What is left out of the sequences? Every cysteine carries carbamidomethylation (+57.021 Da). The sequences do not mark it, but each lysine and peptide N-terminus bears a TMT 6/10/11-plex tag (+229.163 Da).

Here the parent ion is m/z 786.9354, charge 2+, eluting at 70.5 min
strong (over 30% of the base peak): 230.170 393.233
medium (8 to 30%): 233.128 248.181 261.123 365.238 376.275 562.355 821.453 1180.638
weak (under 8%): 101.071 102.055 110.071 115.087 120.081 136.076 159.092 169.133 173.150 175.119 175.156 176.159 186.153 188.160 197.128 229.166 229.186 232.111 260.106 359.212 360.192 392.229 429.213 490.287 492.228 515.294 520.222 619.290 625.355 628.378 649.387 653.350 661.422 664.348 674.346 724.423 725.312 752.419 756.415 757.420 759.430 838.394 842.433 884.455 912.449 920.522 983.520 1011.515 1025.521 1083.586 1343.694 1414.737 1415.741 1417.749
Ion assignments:
376.275 → y1+ +K
562.355 → y2+ +W
661.422 → y3+ +V
821.453 → y4+ +C
920.522 → y5+ +V
1083.586 → y6+ +Y
1180.638 → y7+ +P
393.233 → b1+ +Y
490.287 → b2+ +P
653.350 → b3+ +Y
752.419 → b4+ +V
912.449 → b5+ +C
1011.515 → b6+ +V
365.238 → a1+
625.355 → a3+
724.423 → a4+
884.455 → a5+
983.520 → a6+
232.111 → VC-CO internal
233.128 → PY-CO internal
260.106 → VC internal
261.123 → PY internal
360.192 → PYV internal
520.222 → PYVC internal
619.290 → PYVCV internal
136.076 → imm Y
159.092 → imm W
230.170 → cleaved tag
ID: YPYVCVWK
Reliability: 99%
Mods: only the fixed ones
Formula: C71[13C]8H115N13[15N]2O16S
Calculated mass: 1571.8576 Da
Error: -0.9 ppm
Bond coverage: 7 of 7
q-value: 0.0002
Protein: Ladderlectin (LOC100690771, A0A669DC63)
Species: Oreochromis niloticus
Order not shown by the fragments: none

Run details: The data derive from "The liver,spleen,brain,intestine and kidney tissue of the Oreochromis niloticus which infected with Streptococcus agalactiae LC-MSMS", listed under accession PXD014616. Source organism: Oreochromis niloticus niloticus. Sample conditions: fraction: 10. Proteolytic enzyme: trypsin. Fragment spectra were generated by HCD and measured on Q Exactive.